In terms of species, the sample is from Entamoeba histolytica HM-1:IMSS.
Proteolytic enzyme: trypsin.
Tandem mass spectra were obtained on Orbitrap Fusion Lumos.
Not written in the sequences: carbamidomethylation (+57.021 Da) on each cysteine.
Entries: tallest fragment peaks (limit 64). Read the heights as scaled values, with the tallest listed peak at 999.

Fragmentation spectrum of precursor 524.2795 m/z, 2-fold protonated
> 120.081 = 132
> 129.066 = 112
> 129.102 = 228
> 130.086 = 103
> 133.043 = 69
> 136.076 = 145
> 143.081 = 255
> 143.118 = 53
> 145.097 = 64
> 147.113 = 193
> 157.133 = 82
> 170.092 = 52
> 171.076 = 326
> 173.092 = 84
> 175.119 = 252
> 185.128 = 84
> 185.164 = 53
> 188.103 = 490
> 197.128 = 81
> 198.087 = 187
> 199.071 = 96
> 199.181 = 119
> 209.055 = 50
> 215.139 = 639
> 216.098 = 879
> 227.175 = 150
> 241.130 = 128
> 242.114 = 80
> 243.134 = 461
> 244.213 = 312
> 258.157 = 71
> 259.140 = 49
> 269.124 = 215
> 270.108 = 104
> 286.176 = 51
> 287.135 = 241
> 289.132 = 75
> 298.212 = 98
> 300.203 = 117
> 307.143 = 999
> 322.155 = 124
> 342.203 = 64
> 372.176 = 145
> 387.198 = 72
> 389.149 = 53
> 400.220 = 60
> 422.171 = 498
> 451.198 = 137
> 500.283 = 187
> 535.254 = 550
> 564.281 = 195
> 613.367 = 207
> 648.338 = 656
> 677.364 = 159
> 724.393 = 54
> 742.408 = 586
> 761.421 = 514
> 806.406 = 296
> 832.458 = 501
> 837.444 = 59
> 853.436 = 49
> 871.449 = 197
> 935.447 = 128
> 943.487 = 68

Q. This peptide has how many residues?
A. Its length is 9 residues.

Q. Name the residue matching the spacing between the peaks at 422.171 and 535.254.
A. The difference is 113.083, which corresponds to leucine or isoleucine (L/I), residue mass 113.084.

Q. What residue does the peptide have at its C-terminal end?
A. Lysine, K.

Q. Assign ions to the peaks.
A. 147.113: y1 +K; 307.143: y2 +C; 422.171: y3 +D; 535.254: y4 +L; 648.338: y5 +L; 761.421: y6 +L; 832.458: y7 +A; 216.098: b2 +NT; 287.135: b3 +A; 400.220: b4 +L; 129.102: y1-18; 130.086: y1-17; 289.132: y2-18; 198.087: b2-18; 199.071: b2-17; 269.124: b3-18; 270.108: b3-17; 724.393: b7-17; 188.103: a2; 259.140: a3; 145.097: int. TA-28; 157.133: int. AL-28; 173.092: int. TA; 185.128: int. AL; 199.181: int. LL-28; 227.175: int. LL; 286.176: int. TAL; 298.212: int. ALL; 342.203: int. LLD; 389.149: int. LDC; 133.043: immonium C(cam)

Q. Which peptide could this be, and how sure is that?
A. NTALLLDCK (confident)

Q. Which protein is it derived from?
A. Galactokinase, putative (EHI_094100, C4LYJ7), residues 188 to 196.

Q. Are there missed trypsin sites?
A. No.